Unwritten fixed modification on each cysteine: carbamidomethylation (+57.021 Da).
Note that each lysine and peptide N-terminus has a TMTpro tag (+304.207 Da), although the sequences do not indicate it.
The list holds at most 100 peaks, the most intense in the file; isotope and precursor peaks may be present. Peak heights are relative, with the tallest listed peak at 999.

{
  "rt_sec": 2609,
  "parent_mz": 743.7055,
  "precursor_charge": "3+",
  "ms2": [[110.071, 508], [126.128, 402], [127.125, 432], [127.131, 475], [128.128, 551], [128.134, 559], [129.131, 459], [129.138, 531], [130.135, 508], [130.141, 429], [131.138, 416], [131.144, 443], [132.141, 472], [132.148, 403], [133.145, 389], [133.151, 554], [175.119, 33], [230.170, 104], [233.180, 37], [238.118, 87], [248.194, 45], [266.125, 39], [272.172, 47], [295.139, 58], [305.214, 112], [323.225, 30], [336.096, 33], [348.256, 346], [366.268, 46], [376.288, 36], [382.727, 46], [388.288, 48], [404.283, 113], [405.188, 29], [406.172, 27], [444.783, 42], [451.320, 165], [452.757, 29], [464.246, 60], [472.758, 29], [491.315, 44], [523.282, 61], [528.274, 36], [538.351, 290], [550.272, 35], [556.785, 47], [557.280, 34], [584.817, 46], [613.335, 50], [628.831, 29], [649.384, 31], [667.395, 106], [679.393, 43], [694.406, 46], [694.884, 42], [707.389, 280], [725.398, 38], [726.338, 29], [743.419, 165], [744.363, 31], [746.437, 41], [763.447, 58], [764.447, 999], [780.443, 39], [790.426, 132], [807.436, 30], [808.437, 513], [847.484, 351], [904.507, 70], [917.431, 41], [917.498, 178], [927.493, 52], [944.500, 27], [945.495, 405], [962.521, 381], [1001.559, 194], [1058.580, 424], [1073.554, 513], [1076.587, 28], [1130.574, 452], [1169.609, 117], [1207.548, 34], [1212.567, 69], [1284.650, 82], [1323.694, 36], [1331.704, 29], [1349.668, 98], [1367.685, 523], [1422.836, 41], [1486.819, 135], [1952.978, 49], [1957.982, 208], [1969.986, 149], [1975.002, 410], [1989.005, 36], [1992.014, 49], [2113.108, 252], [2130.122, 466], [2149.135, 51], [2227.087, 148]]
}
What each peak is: 451.320: y1, 538.351: y2, 667.395: y3, 764.447: y4, 382.727: y4++, 550.272: y7++, 404.283: b1, 491.315: b2, 707.389: b4, 808.437: b5, 945.495: b6, 1073.554: b7, 1130.574: b8, 1284.650: b10, 649.384: y3-H2O, 746.437: y4-H2O, 847.484: y5-H3PO4, 904.507: y6-H3PO4, 452.757: y6-H3PO4++, 1001.559: y7-H3PO4, 1058.580: y8-H3PO4, 1323.694: y10-H3PO4, 790.426: b5-H2O, 927.493: b6-H2O, 464.246: b6-H2O++, 528.274: b7-H2O++, 556.785: b8-H2O++, 557.280: b8-NH3++, 1367.685: b11-H3PO4, 376.288: a1, 679.393: a4, 780.443: a5, 917.498: a6, 266.125: HQ internal, 336.096: PGT(ph) internal, 110.071: H immonium, 305.214: whole tag, 126.128: tag reporter, 127.125: tag reporter, 127.131: tag reporter, 128.128: tag reporter, 128.134: tag reporter, 129.131: tag reporter, 129.138: tag reporter, 130.135: tag reporter, 130.141: tag reporter, 131.138: tag reporter, 131.144: tag reporter, 132.141: tag reporter, 132.148: tag reporter, 133.145: tag reporter, 133.151: tag reporter
Proposed peptide: VSSETHQGPGT(ph)PESK
Assignment confidence: 0.99
Chemical formula: C79[13C]14H152N21[15N]4O35P | Monoisotopic mass: 2228.0971 Da | Error: -1.1 ppm | Matched intensity: 76% | Protein match: Nuclear mitotic apparatus protein 1 (Numa1, F1LW91) | Taxon: Rattus norvegicus

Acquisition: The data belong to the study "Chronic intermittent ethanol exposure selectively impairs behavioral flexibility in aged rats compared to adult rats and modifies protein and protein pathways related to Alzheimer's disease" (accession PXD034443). Taxon: Rattus norvegicus. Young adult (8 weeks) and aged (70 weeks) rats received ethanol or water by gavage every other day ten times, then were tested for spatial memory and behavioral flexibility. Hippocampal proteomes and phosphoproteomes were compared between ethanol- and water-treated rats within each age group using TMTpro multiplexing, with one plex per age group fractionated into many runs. The sample: material: hippocampus; time: aged (70 weeks old at start); extract: phosphopeptide enrichment; tmt mix: ethanol gavage and water gavage rats; fraction: 5. Protease: trypsin. The experiment used Q Exactive HF as its mass spectrometer.